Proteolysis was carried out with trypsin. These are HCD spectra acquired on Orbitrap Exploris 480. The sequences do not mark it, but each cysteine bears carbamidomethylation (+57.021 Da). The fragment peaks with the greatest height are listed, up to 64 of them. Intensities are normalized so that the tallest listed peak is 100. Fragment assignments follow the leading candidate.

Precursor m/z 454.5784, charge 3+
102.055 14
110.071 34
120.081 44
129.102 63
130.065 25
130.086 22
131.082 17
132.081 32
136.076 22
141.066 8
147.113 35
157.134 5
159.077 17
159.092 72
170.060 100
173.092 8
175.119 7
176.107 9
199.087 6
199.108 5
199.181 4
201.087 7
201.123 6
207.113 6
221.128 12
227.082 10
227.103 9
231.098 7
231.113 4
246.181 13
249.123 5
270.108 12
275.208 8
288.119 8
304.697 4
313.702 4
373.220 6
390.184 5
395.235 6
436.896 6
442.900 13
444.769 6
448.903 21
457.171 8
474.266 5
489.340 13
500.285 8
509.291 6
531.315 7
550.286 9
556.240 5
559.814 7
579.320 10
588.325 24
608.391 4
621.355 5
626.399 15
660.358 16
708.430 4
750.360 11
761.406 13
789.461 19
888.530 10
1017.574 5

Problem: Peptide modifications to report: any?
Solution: No reportable modification.

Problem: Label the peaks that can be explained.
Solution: y1 +K = 147.113, y2 +K = 275.208, y4 +TL = 489.340, y5 +H = 626.399, y5++ = 313.702, y6 +Y = 789.461, y6++ = 395.235, y7 +V = 888.530, y7++ = 444.769, y8 +E = 1017.574, y8++ = 509.291, y9++ +T = 559.814, y10++ +G = 588.325, y1-H2O = 129.102, y1-NH3 = 130.086, y5-H2O = 608.391, y5-H2O++ = 304.697, y8-H2O++ = 500.285, y10-H2O++ = 579.320, precursor-NH3+++ = 448.903, int GTE-H2O = 270.108, int GTE = 288.119, imm E = 102.055, imm H = 110.071, imm Y = 136.076, imm W = 159.092

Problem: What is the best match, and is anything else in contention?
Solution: WGTEVYHTLKK
ID confidence: confident, 99%

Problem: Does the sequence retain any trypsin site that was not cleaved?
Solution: Cleavage was missed after K10, for a total of 1.

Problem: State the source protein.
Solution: Enolase (eno1, A0A3S4EES6, Streptomyces albidoflavus), residues 183 to 193 (other genes whose proteins hold it: 1).

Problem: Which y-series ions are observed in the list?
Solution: y1, y2, y4, y5, y6, y7, y8, y9 and y10.